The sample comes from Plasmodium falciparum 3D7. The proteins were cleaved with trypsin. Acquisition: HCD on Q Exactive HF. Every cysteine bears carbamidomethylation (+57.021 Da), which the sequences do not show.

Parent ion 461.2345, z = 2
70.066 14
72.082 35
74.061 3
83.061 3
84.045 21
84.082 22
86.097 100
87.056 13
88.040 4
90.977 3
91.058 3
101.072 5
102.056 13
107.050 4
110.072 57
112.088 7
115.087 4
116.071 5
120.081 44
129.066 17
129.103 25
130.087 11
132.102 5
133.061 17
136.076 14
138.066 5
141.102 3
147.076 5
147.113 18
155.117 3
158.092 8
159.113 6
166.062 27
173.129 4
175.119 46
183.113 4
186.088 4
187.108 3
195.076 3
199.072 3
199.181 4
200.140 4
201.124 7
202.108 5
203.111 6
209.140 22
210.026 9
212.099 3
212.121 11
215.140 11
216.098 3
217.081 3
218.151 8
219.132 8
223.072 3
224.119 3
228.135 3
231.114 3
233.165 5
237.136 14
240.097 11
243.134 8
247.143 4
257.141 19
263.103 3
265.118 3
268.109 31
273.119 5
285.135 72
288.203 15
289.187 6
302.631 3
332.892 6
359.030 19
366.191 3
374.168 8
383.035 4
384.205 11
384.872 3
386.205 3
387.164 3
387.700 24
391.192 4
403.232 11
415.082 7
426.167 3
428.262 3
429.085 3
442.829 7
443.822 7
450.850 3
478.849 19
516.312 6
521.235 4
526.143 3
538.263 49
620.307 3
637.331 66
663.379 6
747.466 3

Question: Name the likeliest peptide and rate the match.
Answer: FHVFTDR
Certainty: confident
Runners-up: none found

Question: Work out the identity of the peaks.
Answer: imm. V = 72.082 | imm. T = 74.061 | imm. D = 88.040 | imm. H = 110.072 | imm. R-NH3 = 112.088 | imm. F = 120.081 | y1-NH3 = 158.092 | y1 = 175.119 | a2 = 257.141 | y2-NH3 = 273.119 | b2 = 285.135 | b3-H2O = 366.191 | y3-NH3 = 374.168 | b3 = 384.205 | y6(2+) = 387.700 | y3 = 391.192 | y4-NH3 = 521.235 | y4 = 538.263 | y5-NH3 = 620.307 | y5 = 637.331

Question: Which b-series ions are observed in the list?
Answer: b2 and b3.

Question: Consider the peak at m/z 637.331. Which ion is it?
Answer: m/z 637.331 = y5; the last 5 residues (VFTDR), charge 1+.